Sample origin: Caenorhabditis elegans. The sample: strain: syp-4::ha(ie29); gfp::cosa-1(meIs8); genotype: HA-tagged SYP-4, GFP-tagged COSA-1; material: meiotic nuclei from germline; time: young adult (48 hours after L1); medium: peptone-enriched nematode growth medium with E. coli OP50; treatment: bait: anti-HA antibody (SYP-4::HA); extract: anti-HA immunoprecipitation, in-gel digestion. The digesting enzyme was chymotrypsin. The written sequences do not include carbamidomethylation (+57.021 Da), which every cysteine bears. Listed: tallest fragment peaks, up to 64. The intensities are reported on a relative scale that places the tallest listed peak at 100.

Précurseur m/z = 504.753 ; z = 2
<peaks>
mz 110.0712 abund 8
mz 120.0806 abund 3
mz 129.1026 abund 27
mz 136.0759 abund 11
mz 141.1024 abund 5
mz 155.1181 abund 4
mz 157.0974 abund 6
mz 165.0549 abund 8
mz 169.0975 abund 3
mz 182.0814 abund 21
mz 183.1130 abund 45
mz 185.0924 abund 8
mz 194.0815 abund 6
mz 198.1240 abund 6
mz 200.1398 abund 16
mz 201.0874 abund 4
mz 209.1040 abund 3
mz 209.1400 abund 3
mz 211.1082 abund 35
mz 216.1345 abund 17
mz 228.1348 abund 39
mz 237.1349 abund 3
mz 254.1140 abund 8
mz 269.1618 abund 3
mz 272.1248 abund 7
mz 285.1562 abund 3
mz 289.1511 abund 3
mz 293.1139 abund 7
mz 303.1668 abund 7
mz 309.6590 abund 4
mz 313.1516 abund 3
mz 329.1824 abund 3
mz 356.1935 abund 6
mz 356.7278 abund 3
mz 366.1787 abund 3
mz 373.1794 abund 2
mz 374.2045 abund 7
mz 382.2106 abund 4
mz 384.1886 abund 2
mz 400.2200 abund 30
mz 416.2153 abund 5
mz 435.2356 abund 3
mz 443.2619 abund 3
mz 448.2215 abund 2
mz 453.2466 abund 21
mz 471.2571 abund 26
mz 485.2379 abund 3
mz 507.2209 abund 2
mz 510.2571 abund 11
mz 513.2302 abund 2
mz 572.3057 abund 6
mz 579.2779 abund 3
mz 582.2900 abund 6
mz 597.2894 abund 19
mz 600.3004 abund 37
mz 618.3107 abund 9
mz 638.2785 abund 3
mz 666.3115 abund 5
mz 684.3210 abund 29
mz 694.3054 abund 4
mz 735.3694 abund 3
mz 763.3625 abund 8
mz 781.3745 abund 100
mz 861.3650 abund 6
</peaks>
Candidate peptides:
- LNPSSKAEY (almost certain, 99%)
Monoisotopic mass: 1007.4924 Da
Share of listed intensity explained: 68%
Bonds covered: 5 of 8
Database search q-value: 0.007
Protein: Probable NADH dehydrogenase [ubiquinone] iron-sulfur protein 7, mitochondrial (nduf-7, Q94360)
Residues whose order the peaks leave open: L1-N2, K6-E8
Fragment ions: 136.08 = imm. Y, 157.10 = internal PS-CO, 182.08 = y1, 185.09 = internal PS, 198.12 = internal SK-H2O, 200.14 = a2, 201.09 = internal AE, 211.11 = b2-NH3, 216.13 = internal SK, 228.13 = b2, 254.11 = internal PSS-H2O, 272.12 = internal PSS, 285.16 = internal SSK-H2O, 293.11 = y2-H2O, 303.17 = internal SSK, 329.18 = internal KAE, 374.20 = internal SSKA, 400.22 = internal PSSK, 416.22 = internal SKAE, 471.26 = internal PSSKA, 510.26 = y4, 579.28 = y5-H2O, 597.29 = y5, 600.30 = internal PSSKAE, 666.31 = y6-H2O, 684.32 = y6, 763.36 = y7-H2O, 781.37 = y7